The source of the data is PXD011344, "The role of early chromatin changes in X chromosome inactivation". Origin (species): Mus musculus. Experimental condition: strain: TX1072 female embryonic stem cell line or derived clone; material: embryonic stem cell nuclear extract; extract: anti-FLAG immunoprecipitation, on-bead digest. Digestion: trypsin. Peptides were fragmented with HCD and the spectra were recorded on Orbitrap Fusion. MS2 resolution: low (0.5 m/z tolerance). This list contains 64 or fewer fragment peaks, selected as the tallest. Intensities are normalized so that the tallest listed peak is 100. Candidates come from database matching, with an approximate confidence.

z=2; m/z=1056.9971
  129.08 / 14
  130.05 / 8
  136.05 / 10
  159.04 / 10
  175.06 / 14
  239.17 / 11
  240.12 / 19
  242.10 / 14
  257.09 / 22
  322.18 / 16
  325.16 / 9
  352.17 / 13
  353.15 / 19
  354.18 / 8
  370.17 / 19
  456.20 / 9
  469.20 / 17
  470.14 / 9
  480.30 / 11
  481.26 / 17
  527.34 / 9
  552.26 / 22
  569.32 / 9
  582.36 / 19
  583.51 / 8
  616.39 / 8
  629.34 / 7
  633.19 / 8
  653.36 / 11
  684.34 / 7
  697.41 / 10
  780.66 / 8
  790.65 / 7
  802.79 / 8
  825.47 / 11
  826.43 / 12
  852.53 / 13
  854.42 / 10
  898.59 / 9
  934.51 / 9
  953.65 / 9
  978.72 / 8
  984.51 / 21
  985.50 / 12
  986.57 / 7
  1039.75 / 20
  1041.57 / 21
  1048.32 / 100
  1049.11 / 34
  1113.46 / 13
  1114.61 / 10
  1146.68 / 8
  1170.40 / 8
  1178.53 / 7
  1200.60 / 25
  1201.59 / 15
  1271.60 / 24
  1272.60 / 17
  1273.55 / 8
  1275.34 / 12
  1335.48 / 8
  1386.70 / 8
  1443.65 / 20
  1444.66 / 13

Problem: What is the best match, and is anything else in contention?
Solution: QQLQATGDASESAEDIFFR (prob. 99%)

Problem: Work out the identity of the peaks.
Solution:
175.06	y1
322.18	y2
469.20	y3
582.36	y4
697.41	y5
826.43	y6
984.51	y8
1113.46	y9
1200.60	y10
1271.60	y11
1386.70	y12
1443.65	y13
257.09	b2
370.17	b3
569.32	b5
239.17	b2-H2O
240.12	b2-NH3
352.17	b3-H2O
353.15	b3-NH3
480.30	b4-H2O
481.26	b4-NH3
552.26	b5-NH3
653.36	b6-NH3
825.47	b8-NH3
1048.32	p-H2O^2
583.51	y4 M+1
985.50	y8 M+1
1114.61	y9 M+1
1201.59	y10 M+1
1272.60	y11 M+1
1444.66	y13 M+1

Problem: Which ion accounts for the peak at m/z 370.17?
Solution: m/z 370.17 represents b3, namely the first 3 residues (QQL), charge 1+.

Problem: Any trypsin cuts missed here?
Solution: Missed cleavages: none.

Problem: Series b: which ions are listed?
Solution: b2, b3 and b5.